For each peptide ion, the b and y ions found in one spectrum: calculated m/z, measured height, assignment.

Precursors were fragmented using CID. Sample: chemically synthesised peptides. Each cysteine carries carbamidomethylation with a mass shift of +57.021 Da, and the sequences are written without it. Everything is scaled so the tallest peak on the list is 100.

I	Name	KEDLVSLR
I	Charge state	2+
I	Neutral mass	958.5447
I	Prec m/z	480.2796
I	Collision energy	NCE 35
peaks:
* 175.119=7.7 y1
* 258.145=5.0 b2
* 288.203=3.7 y2
* 293.166=0.2 b5^2+
* 294.197=0.7 y5^2+
* 373.172=12.5 b3
* 375.235=19.4 y3
* 393.224=1.4 b7^2+
* 416.232=2.0 y7^2+
* 474.303=36.7 y4
* 486.256=1.3 b4
* 585.324=6.3 b5
* 587.388=38.7 y5
* 672.356=2.7 b6
* 702.414=58.4 y6
* 785.440=4.9 b7
* 831.457=100.0 y7
//

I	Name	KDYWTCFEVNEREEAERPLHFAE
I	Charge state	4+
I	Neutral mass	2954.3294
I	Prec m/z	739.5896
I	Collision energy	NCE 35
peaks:
* 219.098=4.3 y2
* 244.129=4.4 b2
* 252.116=0.4 y4^2+
* 297.140=0.6 b4^2+
* 308.658=0.8 y5^2+
* 333.507=0.2 y8^3+
* 357.184=2.5 y6^2+
* 357.186=2.5 y9^3+
* 366.166=6.8 y3
* 400.200=1.8 y10^3+
* 407.193=3.6 b3
* 435.235=3.1 y7^2+
* 443.214=1.5 y11^3+
* 495.248=3.3 y12^3+
* 501.213=1.3 b7^2+
* 503.225=3.8 y4
* 535.275=14.7 y9^2+
* 538.262=2.6 y13^3+
* 543.577=5.6 b12^3+
* 565.734=3.4 b8^2+
* 576.276=6.2 y14^3+
* 586.591=6.3 b13^3+
* 593.272=7.1 b4
* 609.299=23.6 y15^3+
* 615.268=3.1 b9^2+
* 616.309=6.4 y5
* 652.313=8.4 y16^3+
* 653.284=11.0 b15^3+
* 672.290=7.4 b10^2+
* 694.320=9.6 b5
* 696.299=37.5 b16^3+
* 701.336=7.1 y17^3+
* 713.362=10.5 y6
* 742.368=1.9 y12^2+
* 748.332=4.1 b17^3+
* 754.680=1.0 y18^3+
* 780.683=4.5 b18^3+
* 788.362=30.0 y19^3+
* 806.889=8.0 y13^2+
* 814.862=7.1 b12^2+
* 818.378=50.0 b19^3+
* 850.389=30.2 y20^3+
* 863.911=88.2 y14^2+
* 864.064=88.2 b20^3+
* 879.383=10.2 b13^2+
* 904.743=31.1 y21^3+
* 913.087=100.0 b21^3+
* 913.445=100.0 y15^2+
* 936.766=55.7 b22^3+
* 943.085=78.4 y22^3+
* 943.904=70.9 b14^2+
* 977.966=8.8 y16^2+
* 979.423=16.2 b15^2+
* 998.505=2.4 y8
* 1001.419=8.4 b7
* 1043.944=5.9 b16^2+
* 1051.500=18.5 y17^2+
* 1069.542=2.4 y9
* 1130.461=7.0 b8
* 1131.516=23.4 y18^2+
* 1182.040=24.5 y19^2+
* 1198.585=0.4 y10
* 1275.079=2.5 y20^2+
* 1295.593=1.2 b20^2+
* 1327.628=0.3 y11
* 1343.573=0.5 b10
* 1414.125=0.4 y22^2+
* 1472.615=0.8 b11
* 1483.729=0.6 y12
//

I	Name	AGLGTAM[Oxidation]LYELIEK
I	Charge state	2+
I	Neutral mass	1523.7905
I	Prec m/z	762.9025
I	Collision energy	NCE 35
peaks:
* 242.150=3.8 b3
* 276.155=21.8 y2
* 299.171=4.5 b4
* 389.239=30.8 y3
* 400.219=8.3 b5
* 454.260=6.9 y7^2+
* 471.256=6.5 b6
* 502.324=45.3 y4
* 527.778=4.1 y8^2+
* 563.297=6.0 y9^2+
* 613.820=8.7 y10^2+
* 618.292=8.5 b7
* 631.366=54.7 y5
* 698.873=88.5 y12^2+
* 727.384=13.6 y13^2+
* 731.376=80.1 b8
* 794.429=89.5 y6
* 894.439=14.3 b9
* 907.513=63.3 y7
* 1023.482=19.1 b10
* 1054.549=96.5 y8
* 1125.586=100.0 y9
* 1136.566=25.0 b11
* 1226.634=37.9 y10
* 1249.650=32.9 b12
* 1283.655=47.8 y11
* 1378.692=15.0 b13
* 1396.739=1.1 y12
* 1453.761=0.2 y13
//

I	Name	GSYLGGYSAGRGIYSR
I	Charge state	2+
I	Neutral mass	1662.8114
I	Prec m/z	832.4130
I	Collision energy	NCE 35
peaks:
* 262.151=11.8 y2
* 308.124=13.7 b3
* 421.208=7.1 b4
* 425.214=27.5 y3
* 440.243=6.1 y8^2+
* 478.230=4.3 b5
* 483.759=4.6 y9^2+
* 535.251=4.9 b6
* 535.257=4.9 b11^2+
* 538.298=9.6 y4
* 565.291=9.5 y10^2+
* 593.802=20.0 y11^2+
* 595.320=100.0 y5
* 620.309=2.8 b13^2+
* 622.313=32.9 y12^2+
* 678.855=35.1 y13^2+
* 698.314=6.2 b7
* 701.841=6.9 b14^2+
* 745.357=7.8 b15^2+
* 751.421=21.1 y6
* 760.386=27.8 y14^2+
* 785.346=6.6 b8
* 803.902=12.1 y15^2+
* 808.442=64.6 y7
* 856.384=2.3 b9
* 879.480=9.2 y8
* 913.405=1.6 b10
* 966.512=8.8 y9
* 1069.506=80.2 b11
* 1126.528=28.6 b12
* 1129.575=2.8 y10
* 1186.596=6.2 y11
* 1239.612=50.0 b13
* 1243.618=16.4 y12
* 1356.702=1.9 y13
* 1402.675=32.5 b14
* 1489.707=60.9 b15
//

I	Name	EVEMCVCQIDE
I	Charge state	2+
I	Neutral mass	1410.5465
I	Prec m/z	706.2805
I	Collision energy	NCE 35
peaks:
* 229.118=2.8 b2
* 263.087=30.2 y2
* 358.161=7.5 b3
* 376.171=8.8 y3
* 489.201=6.8 b4
* 504.230=15.9 y4
* 649.232=20.5 b5
* 664.261=100.0 y5
* 748.300=76.8 b6
* 763.329=21.8 y6
* 908.331=19.0 b7
* 923.360=15.1 y7
* 1036.390=19.3 b8
* 1054.400=11.8 y8
* 1149.474=67.8 b9
* 1183.443=0.6 y9
* 1264.501=14.1 b10
* 1282.511=0.4 y10
//

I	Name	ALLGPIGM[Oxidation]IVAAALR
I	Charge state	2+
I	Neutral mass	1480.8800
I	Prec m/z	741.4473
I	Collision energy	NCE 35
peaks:
* 288.203=7.8 y2
* 298.213=10.6 b3
* 355.234=7.4 b4
* 357.237=1.1 y7^2+
* 359.240=12.8 y3
* 430.277=13.6 y4
* 430.755=3.9 y8^2+
* 452.287=4.4 b5
* 459.266=1.1 y9^2+
* 501.314=22.7 y5
* 515.807=5.9 y10^2+
* 564.334=50.3 y11^2+
* 565.371=14.0 b6
* 592.845=71.4 y12^2+
* 600.383=22.6 y6
* 622.392=4.5 b7
* 649.387=100.0 y13^2+
* 705.929=8.5 y14^2+
* 713.467=81.8 y7
* 769.428=6.5 b8
* 860.502=7.0 y8
* 882.512=8.8 b9
* 917.524=33.9 y9
* 981.580=23.1 b10
* 1030.608=3.8 y10
* 1052.617=11.7 b11
* 1123.654=11.8 b12
* 1127.661=24.6 y11
* 1184.682=20.3 y12
* 1194.692=9.7 b13
* 1297.766=3.0 y13
* 1307.776=34.6 b14
//

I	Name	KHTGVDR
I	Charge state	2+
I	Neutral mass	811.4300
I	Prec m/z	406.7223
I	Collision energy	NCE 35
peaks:
* 175.119=6.4 y1
* 262.153=0.4 b5^2+
* 266.161=3.4 b2
* 274.145=0.6 y5^2+
* 290.146=0.6 y2
* 319.666=0.5 b6^2+
* 342.675=100.0 y6^2+
* 367.209=1.7 b3
* 389.214=12.2 y3
* 446.236=3.7 y4
* 523.299=0.4 b5
* 547.283=14.2 y5
* 638.326=4.8 b6
* 684.342=20.0 y6
//

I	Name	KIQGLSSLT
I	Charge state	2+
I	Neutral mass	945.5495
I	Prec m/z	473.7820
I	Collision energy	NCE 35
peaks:
* 233.150=7.2 y2
* 242.186=3.0 b2
* 314.195=0.3 b6^2+
* 320.182=3.0 y3
* 357.711=1.4 b7^2+
* 370.245=23.9 b3
* 407.214=81.7 y4
* 414.253=36.4 b8^2+
* 427.266=1.9 b4
* 520.298=0.4 y5
* 540.350=100.0 b5
* 577.319=23.6 y6
* 627.382=13.0 b6
* 705.378=7.8 y7
* 714.414=9.4 b7
* 827.499=76.8 b8
//

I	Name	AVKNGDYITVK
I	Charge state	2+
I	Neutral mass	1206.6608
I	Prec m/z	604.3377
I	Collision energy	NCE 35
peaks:
* 171.113=0.1 b2
* 246.181=2.1 y2
* 293.153=0.1 b6^2+
* 299.208=1.8 b3
* 347.229=6.3 y3
* 369.705=0.1 y6^2+
* 398.216=0.5 y7^2+
* 413.251=8.0 b4
* 431.227=0.4 b8^2+
* 455.237=0.2 y8^2+
* 460.313=2.6 y4
* 470.272=1.1 b5
* 481.751=1.0 b9^2+
* 519.285=100.0 y9^2+
* 531.285=0.6 b10^2+
* 568.819=11.4 y10^2+
* 585.299=12.7 b6
* 623.376=18.8 y5
* 738.403=2.6 y6
* 748.362=1.3 b7
* 795.425=21.9 y7
* 861.446=2.9 b8
* 909.468=52.8 y8
* 962.494=2.5 b9
* 1037.563=10.6 y9
* 1061.563=4.7 b10
* 1136.631=0.1 y10
//

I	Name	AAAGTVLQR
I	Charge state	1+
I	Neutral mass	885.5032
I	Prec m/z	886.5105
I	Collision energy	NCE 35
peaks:
* 271.140=11.9 b4
* 303.178=29.1 y2
* 372.188=36.9 b5
* 416.262=54.3 y3
* 471.256=97.7 b6
* 515.330=63.6 y4
* 584.340=71.9 b7
* 616.378=36.5 y5
* 673.399=100.0 y6
* 712.399=44.9 b8
* 744.436=88.5 y7
* 815.473=24.8 y8
//

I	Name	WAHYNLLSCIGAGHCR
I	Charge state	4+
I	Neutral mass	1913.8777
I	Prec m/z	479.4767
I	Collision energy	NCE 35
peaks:
* 158.074=0.1 y3^3+
* 168.078=0.1 y2^2+
* 175.119=0.2 y1
* 236.608=0.4 y3^2+
* 257.462=0.5 y7^3+
* 258.124=1.3 b2
* 265.119=0.4 y4^2+
* 300.637=0.4 y5^2+
* 310.806=1.5 y8^3+
* 329.148=4.5 y6^2+
* 335.150=0.9 y2
* 336.648=1.2 b5^2+
* 339.817=7.0 y9^3+
* 377.511=6.8 y10^3+
* 385.690=6.6 y7^2+
* 393.190=5.5 b6^2+
* 395.183=1.1 b3
* 415.206=1.0 y11^3+
* 449.732=16.5 b7^2+
* 453.220=1.0 y12^3+
* 465.705=12.4 y8^2+
* 472.209=1.3 y3
* 493.248=0.6 b8^2+
* 507.575=0.6 y13^3+
* 509.221=100.0 y9^2+
* 527.586=0.3 b14^3+
* 529.230=1.2 y4
* 553.261=2.1 y14^3+
* 558.246=1.2 b4
* 565.763=27.8 y10^2+
* 573.263=0.7 b9^2+
* 576.940=8.5 y15^3+
* 580.929=0.8 b15^3+
* 600.267=1.3 y5
* 622.305=3.2 y11^2+
* 629.805=0.3 b10^2+
* 657.289=2.3 y6
* 658.316=1.5 b11^2+
* 672.289=1.7 b5
* 679.327=1.2 y12^2+
* 693.835=0.1 b12^2+
* 760.858=0.7 y13^2+
* 770.373=1.8 y7
* 785.373=9.3 b6
* 829.388=0.1 y14^2+
* 864.906=0.2 y15^2+
* 898.457=1.3 b7
* 985.489=0.2 b8
* 1017.435=0.1 y9
* 1145.520=0.1 b9
//

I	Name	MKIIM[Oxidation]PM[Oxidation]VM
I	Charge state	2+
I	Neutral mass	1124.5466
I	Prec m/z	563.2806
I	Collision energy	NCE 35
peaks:
* 243.659=0.4 b4^2+
* 249.127=3.3 y2
* 260.143=3.0 b2
* 317.177=0.4 b5^2+
* 373.227=3.9 b3
* 396.162=0.8 y3
* 439.221=3.5 b7^2+
* 486.311=26.0 b4
* 488.755=44.4 b8^2+
* 493.215=100.0 y4
* 497.760=2.3 y8^2+
* 633.346=83.3 b5
* 640.250=25.0 y5
* 730.399=0.3 b6
* 753.334=2.9 y6
* 866.418=5.7 y7
* 877.434=7.8 b7
* 976.503=14.5 b8
* 994.513=1.1 y8
//

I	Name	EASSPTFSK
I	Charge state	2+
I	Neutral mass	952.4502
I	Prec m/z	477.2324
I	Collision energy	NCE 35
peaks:
* 147.113=1.6 y1
* 201.087=1.5 b2
* 234.145=7.7 y2
* 288.119=0.4 b3
* 290.160=2.2 y5^2+
* 333.676=1.9 y6^2+
* 375.151=0.4 b4
* 377.193=9.9 y7^2+
* 381.213=5.5 y3
* 412.711=3.5 y8^2+
* 472.204=0.2 b5
* 482.261=1.6 y4
* 573.251=0.2 b6
* 579.314=100.0 y5
* 666.346=7.2 y6
* 720.320=0.3 b7
* 753.378=6.4 y7
* 807.352=0.1 b8
* 824.415=1.5 y8
//